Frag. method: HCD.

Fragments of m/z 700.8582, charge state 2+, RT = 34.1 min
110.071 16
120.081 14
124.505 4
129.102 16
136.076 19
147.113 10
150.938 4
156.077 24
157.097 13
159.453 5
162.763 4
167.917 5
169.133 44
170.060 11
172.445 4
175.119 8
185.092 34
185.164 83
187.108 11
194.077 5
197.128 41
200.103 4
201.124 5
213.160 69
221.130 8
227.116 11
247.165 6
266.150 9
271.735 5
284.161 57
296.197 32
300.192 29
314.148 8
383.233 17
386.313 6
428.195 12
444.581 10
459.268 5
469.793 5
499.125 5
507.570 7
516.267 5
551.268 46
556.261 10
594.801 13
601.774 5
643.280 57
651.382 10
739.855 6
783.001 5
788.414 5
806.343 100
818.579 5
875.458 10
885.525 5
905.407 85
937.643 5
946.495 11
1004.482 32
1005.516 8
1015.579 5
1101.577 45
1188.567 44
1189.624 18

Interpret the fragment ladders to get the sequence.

Precursor (2+) at m/z 700.8582: neutral mass 1399.702 Da.

Beginning at water plus a proton (19.018), read the y ions from the C-terminus:
y1 156.077: +137.059 = H
y2 227.116: +71.039 = A
y3 314.148: +87.032 = S
y4 428.195: +114.047 = N
y6 643.280: +215.085 = possibly N + T, or Q + S (order not shown)
y7 806.343: +163.063 = Y
y8 905.407: +99.064 = V
y9 1004.482: +99.075 = V
y11 1188.567: +184.085 = possibly P + S (order not shown)
Going from the last y ion to the whole peptide (MH+): 212.14 = possibly L/I + V (order not shown)

The b series is read from the N-terminus and starts from a proton (1.007):
b2 213.160: +212.153 = possibly L/I + V (order not shown)
b3 300.192: +87.032 = S

Given the precursor mass, the b ion at 300.192 and the y ion at 1004.482 break bonds that are 97.04 apart: P

Reading, N- to C-terminus: <gap 212.153>SPVVY<gap 215.085>NSAH (unresolved stretches are given as masses).

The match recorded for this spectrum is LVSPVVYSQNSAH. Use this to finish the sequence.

Gap 212.153 -> LV (212.152)
Gap 215.085 -> SQ (215.091)
Whole peptide: calculated 1399.710 Da, measured 1399.702.

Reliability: very high
Peak labels:
110.071,imm(H)
136.076,imm(Y)
156.077,y1
157.097,internal SP-CO
169.133,internal PV-CO
185.092,internal SP
185.164,a2
187.108,internal VS
197.128,internal PV
213.160,b2
227.116,y2
266.150,internal VSP-H2O
284.161,internal VSP
296.197,internal PVV
300.192,b3
314.148,y3
428.195,y4
551.268,y10++
643.280,y6
806.343,y7
905.407,y8
1004.482,y9
1188.567,y11